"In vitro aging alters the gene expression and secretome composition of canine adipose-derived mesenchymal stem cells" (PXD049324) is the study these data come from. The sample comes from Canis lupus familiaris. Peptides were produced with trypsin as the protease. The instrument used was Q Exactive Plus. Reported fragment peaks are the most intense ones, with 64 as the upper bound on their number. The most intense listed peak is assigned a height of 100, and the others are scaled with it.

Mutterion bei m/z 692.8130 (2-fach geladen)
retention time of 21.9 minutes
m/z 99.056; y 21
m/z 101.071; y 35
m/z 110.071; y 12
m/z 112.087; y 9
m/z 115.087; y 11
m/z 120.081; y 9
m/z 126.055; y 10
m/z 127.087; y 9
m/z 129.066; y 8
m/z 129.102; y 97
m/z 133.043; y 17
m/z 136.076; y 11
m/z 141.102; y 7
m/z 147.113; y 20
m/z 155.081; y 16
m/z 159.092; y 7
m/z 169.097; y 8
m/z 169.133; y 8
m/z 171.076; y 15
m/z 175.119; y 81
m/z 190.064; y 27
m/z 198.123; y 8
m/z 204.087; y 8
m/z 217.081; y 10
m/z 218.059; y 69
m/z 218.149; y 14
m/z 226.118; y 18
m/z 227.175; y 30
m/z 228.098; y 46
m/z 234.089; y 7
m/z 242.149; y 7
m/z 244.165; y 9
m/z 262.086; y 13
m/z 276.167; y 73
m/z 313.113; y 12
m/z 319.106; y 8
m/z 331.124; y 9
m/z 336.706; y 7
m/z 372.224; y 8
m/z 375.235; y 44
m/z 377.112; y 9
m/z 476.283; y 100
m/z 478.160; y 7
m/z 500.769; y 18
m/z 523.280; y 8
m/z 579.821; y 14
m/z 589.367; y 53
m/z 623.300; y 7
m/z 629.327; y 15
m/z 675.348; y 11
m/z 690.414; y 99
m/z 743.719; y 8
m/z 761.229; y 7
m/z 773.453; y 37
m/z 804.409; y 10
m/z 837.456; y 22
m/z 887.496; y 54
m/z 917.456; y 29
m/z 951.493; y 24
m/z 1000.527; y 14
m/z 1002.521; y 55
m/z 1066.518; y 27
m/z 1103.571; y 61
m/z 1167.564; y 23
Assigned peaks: 175.119: y1; 276.167: y2; 375.235: y3; 476.283: y4; 589.367: y5; 690.414: y6; 837.456: y7; 951.493: y8; 1066.518: y9; 1167.564: y10; 218.059: b2; 319.106: b3; 336.706: y6-H2O 2+; 773.453: y7-CH4SO; 887.496: y8-CH4SO; 1002.521: y9-CH4SO; 1103.571: y10-CH4SO; 190.064: a2; 217.081: int TD; 234.089: int C(+57.02)T-CO; 262.086: int C(+57.02)T; 313.113: int TDN-H2O; 331.124: int TDN; 377.112: int C(+57.02)TD; 478.160: int TDNM(+15.99); 112.087: imm R-NH3; 133.043: imm C(cam)
Peptide: GC(+57.02)TDNM(+15.99)TLTVTR (confident, 99%)
Modifications: carbamidomethylation on C2 and oxidation on M6; Molecular formula: C53H93N17O22S2; Calculated mass: 1383.6123 Da; Matched intensity: 62%; Backbone bonds with an ion: 10 of 11; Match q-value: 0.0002; Neutral mass: 1383.611 Da; Residues the ladder does not order: G1-C2